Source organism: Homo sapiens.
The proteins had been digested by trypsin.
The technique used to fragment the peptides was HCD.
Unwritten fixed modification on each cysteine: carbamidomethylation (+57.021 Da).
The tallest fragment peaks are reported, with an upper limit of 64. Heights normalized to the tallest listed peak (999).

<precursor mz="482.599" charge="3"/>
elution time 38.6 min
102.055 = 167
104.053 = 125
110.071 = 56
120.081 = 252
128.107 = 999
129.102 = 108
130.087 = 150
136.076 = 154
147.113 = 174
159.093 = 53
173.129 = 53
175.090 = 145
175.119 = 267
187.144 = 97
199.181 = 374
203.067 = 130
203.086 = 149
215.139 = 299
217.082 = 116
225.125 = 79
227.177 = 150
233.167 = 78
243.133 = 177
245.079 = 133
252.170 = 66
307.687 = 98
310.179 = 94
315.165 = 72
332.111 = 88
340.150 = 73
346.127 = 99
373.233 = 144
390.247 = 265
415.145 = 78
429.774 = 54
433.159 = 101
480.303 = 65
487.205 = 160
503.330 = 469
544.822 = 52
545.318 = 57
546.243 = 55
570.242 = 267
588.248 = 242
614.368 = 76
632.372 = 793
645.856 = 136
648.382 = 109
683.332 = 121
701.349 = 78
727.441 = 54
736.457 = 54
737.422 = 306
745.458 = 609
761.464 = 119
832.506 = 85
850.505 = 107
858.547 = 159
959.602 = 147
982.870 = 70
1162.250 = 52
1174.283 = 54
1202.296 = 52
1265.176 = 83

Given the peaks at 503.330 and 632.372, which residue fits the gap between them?
The interval measures 129.042 and matches glutamate (E), residue mass 129.043.

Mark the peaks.
- 175.119: y1
- 390.247: y3
- 503.330: y4
- 252.170: y4++
- 632.372: y5
- 745.458: y6
- 373.233: y6++
- 858.547: y7
- 429.774: y7++
- 959.602: y8
- 480.303: y8++
- 544.822: y9++
- 645.856: y11++
- 243.133: b2
- 487.205: b4
- 588.248: b5
- 701.349: b6
- 614.368: y5-H2O
- 307.687: y5-H2O++
- 727.441: y6-H2O
- 225.125: b2-H2O
- 340.150: b3-H2O
- 570.242: b5-H2O
- 683.332: b6-H2O
- 128.107: a1
- 215.139: a2
- 199.181: internal-LL-CO
- 203.067: internal-SD
- 217.082: internal-DE-CO
- 227.177: internal-LL
- 245.079: internal-DE
- 332.111: internal-SDE
- 346.127: internal-DET
- 433.159: internal-SDET
- 102.055: E immonium
- 545.318: y9++ isotope

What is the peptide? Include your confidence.
[Acetyl]-LSDETLLEISKR
Confidence: secure

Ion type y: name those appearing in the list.
y1, y3, y4, y5, y6, y7, y8, y9 and y11.

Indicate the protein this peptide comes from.
Hexokinase-2 (HK2, P52789), residues 31 to 42.